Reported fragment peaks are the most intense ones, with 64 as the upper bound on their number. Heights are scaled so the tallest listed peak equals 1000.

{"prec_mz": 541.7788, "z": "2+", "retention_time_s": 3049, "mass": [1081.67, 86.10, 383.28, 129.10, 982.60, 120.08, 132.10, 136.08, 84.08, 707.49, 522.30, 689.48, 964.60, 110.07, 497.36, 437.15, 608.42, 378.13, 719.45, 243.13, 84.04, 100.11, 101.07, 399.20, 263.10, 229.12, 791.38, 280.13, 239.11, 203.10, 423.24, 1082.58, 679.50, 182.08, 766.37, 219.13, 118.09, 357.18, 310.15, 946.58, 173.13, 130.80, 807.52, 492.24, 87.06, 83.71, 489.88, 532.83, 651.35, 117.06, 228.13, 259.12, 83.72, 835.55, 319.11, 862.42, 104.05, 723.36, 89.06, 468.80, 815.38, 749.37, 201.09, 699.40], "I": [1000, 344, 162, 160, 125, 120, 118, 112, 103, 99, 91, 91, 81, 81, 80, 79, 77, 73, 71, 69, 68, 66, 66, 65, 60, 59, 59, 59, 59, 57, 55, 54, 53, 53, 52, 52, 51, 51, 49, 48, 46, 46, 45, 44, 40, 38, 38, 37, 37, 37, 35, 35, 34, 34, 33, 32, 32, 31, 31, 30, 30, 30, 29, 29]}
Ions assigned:
imm(E-18): 84.04
imm(L/I): 86.10
imm(Q): 101.07
imm(H): 110.07
y(1): 132.10
b(2): 239.11
y(2)-17: 243.13
b(3): 310.15
b(4): 423.24
b(5): 522.30
b(6): 651.35
b(7): 766.37
Candidate: THALVEDGQL
Reliability: near certain, 99%
Elemental formula: C46H75N13O17 | Theoretical neutral mass: 1081.5404 Da | Precursor mass error: +2.5 ppm | Cleavages seen: 7 of 9 | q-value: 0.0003 | Protein match: Pyrroline-5-carboxylate reductase 2 (PYCR2, Q96C36) | Order taken from the database: T1-H2, G8-Q9

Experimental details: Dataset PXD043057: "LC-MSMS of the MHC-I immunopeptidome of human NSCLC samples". Sample species: Homo sapiens. These are peptides measured without any protease digest. Acquisition was done on orbitrap.